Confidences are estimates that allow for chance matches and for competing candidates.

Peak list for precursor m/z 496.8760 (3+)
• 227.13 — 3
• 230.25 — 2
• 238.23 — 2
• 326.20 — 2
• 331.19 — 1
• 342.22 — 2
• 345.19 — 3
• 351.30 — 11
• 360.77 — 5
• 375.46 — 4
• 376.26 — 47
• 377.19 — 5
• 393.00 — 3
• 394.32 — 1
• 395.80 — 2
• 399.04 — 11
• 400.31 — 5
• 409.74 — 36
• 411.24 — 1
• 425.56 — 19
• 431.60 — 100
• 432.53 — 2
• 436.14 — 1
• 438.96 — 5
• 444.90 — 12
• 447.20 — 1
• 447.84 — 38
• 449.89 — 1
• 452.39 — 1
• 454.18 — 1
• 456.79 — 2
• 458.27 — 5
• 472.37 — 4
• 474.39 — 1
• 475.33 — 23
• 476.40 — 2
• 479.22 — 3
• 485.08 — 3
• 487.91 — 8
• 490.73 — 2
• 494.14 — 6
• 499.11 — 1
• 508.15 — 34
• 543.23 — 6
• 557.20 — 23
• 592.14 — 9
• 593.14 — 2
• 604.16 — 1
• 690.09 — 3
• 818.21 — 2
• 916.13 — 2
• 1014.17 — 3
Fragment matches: [(376.26, "y_1 +K[TMT6plex]"), (475.33, "y_2 +V"), (351.30, "y_4++ +PE"), (1014.17, "b_6"), (557.20, "b_7++ +V"), (458.27, "y_2-NH3"), (342.22, "y_4-H2O++"), (690.09, "b_4-H3PO4"), (377.19, "y_1 13C"), (476.40, "y_2 13C")]
Peptide: [TMT6plex]-S[Phospho]GS[Phospho]S[Phospho]PEVK[TMT6plex] - firm
PTMs: a TMT 6/10/11-plex tag on the N-terminus, phosphorylation on S1, phosphorylation on S3, phosphorylation on S4 and a TMT 6/10/11-plex tag on K8
Chemical formula: C48[13C]8H98N11[15N]2O27P3
Explained intensity: 26%
Backbone bonds with an ion: 3 of 7
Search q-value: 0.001
Protein: Serine/arginine repetitive matrix protein 2 (SRRM2, Q9UQ35)
Order taken from the database: S1-S4, P5-E6

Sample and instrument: Sample origin: Homo sapiens. Sample conditions: strain: HEK293T; material: cells; extract: phosphopeptide enrichment (Fe-NTA); fraction: 1. The proteins had been digested by trypsin. Recorded with CID fragmentation (instrument: Orbitrap Fusion Lumos). MS2 resolution: low (0.5 m/z tolerance).